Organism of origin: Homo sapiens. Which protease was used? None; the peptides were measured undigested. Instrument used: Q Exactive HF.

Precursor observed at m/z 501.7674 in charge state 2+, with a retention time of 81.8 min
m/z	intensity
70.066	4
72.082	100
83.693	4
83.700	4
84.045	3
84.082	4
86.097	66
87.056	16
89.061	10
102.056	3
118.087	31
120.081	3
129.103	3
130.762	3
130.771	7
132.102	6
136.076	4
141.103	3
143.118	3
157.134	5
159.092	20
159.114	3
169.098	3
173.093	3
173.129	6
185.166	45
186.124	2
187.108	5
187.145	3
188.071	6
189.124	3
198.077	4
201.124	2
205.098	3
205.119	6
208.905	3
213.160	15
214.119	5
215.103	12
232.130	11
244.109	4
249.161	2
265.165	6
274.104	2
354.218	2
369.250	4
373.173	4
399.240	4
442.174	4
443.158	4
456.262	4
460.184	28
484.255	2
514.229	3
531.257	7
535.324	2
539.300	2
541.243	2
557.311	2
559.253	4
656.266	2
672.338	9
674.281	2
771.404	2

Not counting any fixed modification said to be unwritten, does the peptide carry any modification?
Nope.

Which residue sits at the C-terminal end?
Valine (V).

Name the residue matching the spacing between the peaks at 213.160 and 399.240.
Difference 186.080, in line with tryptophan (W) (residue mass 186.079).

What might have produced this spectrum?
VIWGTDVNV
Confidence: secure

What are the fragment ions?
118.087 is y1 +V; 232.130 is y2 +N; 213.160 is b2 +VI; 399.240 is b3 +W; 456.262 is b4 +G; 557.311 is b5 +T; 672.338 is b6 +D; 771.404 is b7 +V; 214.119 is y2-H2O; 215.103 is y2-NH3; 539.300 is b5-H2O; 185.166 is a2; 244.109 is internal WG; 274.104 is internal GTD; 373.173 is internal GTDV; 460.184 is internal WGTD; 72.082 is imm V; 86.097 is imm L/I; 87.056 is imm N; 159.092 is imm W

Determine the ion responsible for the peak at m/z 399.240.
The annotation at m/z 399.240 is b3, which stands for the first 3 residues (VIW), charge 1+.

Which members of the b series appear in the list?
b2, b3, b4, b5, b6 and b7.

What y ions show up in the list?
y1 and y2.